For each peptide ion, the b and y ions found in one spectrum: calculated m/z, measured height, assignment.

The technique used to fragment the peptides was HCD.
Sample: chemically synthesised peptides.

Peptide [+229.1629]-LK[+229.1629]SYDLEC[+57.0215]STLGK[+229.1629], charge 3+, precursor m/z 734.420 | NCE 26
324.2181 10 (y4++) / 343.2543 30 (b1)
350.7597 40 (b2++) / 376.2757 100 (y1)
394.2757 30 (b3++) / 433.2972 769 (y2)
447.7495 60 (y6++) / 475.8074 60 (b4++)
512.2708 10 (y7++) / 533.3209 999 (b5++)
546.3813 330 (y3) / 589.8629 180 (b6++)
647.4290 220 (y4) / 654.3842 519 (b7++)
777.9155 280 (b9++) / 828.4394 380 (b10++)
884.9814 390 (b11++) / 894.4916 200 (y6)
913.4921 80 (b12++) / 930.0029 40 (y12++)
1065.6345 30 (b5) / 1136.6183 240 (y8)

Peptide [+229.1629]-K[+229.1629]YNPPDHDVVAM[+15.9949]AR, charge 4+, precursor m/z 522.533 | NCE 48
175.1190 280 (y1) / 246.1561 110 (y2)
294.2177 120 (b1++) / 375.7494 200 (b2++)
393.1915 20 (y3) / 432.7708 999 (b3++)
437.5801 50 (b7+++) / 464.2286 50 (y4)
475.9224 80 (b8+++) / 481.2972 110 (b4++)
563.2970 30 (y5) / 587.3370 519 (b6++)
587.4281 70 (b1) / 655.8665 10 (b7++)
713.3800 170 (b8++) / 750.4915 20 (b2)
864.5344 110 (b3)

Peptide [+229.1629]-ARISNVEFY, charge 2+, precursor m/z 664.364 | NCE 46
182.0812 452 (y1) / 301.2073 219 (b1)
329.1496 123 (y2) / 329.2159 164 (b4++)
386.2374 780 (b5++) / 435.7716 192 (b6++)
457.3084 205 (b2) / 500.2929 274 (b7++)
657.4245 137 (b4) / 771.4675 999 (b5)
870.5359 137 (b6) / 999.5784 150 (b7)